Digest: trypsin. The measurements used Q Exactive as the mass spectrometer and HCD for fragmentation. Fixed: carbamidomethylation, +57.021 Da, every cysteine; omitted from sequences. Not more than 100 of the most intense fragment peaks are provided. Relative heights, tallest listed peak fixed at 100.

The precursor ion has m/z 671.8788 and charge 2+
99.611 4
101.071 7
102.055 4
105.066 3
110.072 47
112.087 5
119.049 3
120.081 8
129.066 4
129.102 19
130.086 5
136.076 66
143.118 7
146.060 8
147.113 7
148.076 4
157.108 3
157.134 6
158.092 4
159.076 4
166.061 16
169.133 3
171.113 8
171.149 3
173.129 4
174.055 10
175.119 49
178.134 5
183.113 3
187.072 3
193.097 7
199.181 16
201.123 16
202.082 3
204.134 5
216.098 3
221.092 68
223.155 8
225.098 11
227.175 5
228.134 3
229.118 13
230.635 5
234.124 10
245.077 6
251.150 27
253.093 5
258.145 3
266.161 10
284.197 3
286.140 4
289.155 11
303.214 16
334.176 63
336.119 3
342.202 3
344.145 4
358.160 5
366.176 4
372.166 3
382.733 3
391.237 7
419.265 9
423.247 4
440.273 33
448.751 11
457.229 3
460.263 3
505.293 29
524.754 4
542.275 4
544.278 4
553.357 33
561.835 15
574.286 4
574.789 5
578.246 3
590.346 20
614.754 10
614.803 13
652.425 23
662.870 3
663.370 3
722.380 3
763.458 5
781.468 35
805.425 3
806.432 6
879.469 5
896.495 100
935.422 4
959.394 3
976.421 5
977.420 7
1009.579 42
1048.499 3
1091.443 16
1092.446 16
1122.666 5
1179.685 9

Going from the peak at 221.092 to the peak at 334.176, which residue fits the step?
That is a gap of 113.084, so it matches leucine or isoleucine (L/I) (residue mass 113.084).

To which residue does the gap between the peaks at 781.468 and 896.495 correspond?
The spacing of 115.027 matches aspartate (D), whose residue mass is 115.027.

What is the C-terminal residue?
R = arginine.

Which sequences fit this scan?
YGLIDEVIHKR
Confidence: very high, 99%
Runners-up: none

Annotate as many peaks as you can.
102.055 -> Imm-E | 110.072 -> Imm-H | 112.087 -> Imm-R-NH3 | 136.076 -> Imm-Y | 143.118 -> int(GL-CO) | 157.108 -> y1-H2O | 158.092 -> y1-NH3 | 171.113 -> int(GL) | 175.119 -> y1 | 193.097 -> a2 | 199.181 -> int(LI-CO) | 201.123 -> int(ID-CO) | 221.092 -> b2 | 223.155 -> int(IH-CO) | 227.175 -> int(LI) | 229.118 -> int(ID) | 245.077 -> int(DE) | 251.150 -> int(IH) | 266.161 -> int(HK) | 284.197 -> int(GLI) | 303.214 -> y2 | 334.176 -> b3 | 342.202 -> int(LID) | 344.145 -> int(DEV) | 358.160 -> int(IDE) | 391.237 -> y6²⁺ | 423.247 -> y3-NH3 | 440.273 -> y3 | 448.751 -> y7²⁺ | 457.229 -> int(IDEV) | 505.293 -> y8²⁺ | 544.278 -> b5-H2O | 553.357 -> y4 | 561.835 -> y9²⁺ | 590.346 -> y10²⁺ | 652.425 -> y5 | 662.870 -> p-H2O²⁺ | 663.370 -> p-NH3²⁺ | 763.458 -> y6-H2O | 781.468 -> y6 | 879.469 -> y7-NH3 | 896.495 -> y7 | 1009.579 -> y8 | 1122.666 -> y9 | 1179.685 -> y10